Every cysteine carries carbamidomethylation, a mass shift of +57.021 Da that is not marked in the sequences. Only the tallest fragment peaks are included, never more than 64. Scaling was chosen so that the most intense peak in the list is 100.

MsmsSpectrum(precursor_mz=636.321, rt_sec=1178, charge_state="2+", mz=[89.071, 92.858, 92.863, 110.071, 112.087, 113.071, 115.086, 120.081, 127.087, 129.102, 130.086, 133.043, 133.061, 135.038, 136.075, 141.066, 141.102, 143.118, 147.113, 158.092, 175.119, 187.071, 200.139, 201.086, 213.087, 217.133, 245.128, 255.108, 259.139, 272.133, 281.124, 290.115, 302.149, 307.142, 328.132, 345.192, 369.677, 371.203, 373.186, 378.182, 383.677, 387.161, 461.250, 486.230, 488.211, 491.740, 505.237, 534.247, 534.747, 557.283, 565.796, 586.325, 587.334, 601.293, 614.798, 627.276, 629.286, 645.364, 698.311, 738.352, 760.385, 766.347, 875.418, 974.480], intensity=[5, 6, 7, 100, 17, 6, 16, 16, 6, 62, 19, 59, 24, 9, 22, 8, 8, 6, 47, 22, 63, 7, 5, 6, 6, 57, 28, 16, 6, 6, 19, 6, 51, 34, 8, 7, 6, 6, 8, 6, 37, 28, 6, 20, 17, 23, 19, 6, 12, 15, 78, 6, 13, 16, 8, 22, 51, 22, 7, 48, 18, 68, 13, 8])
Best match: (+26.02)-DRVDDALNATR
Confidence: more likely than not
Explained peaks:
* 112.087 = immonium R-NH3
* 158.092 = y1-NH3
* 175.119 = y1
* 259.139 = y2-NH3
* 281.124 = b2-NH3
* 371.203 = internal-RVD
* 461.250 = y4
* 486.230 = internal-RVDD
* 557.283 = y10-NH3++
* 565.796 = y10++
* 627.276 = b5
* 645.364 = y6
* 698.311 = b6
* 760.385 = y7
* 875.418 = y8
* 974.480 = y9

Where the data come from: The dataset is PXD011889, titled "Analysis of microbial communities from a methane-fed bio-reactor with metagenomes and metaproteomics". Proteolytic enzyme: trypsin. Instrument: Q Exactive Plus (fragmentation by HCD).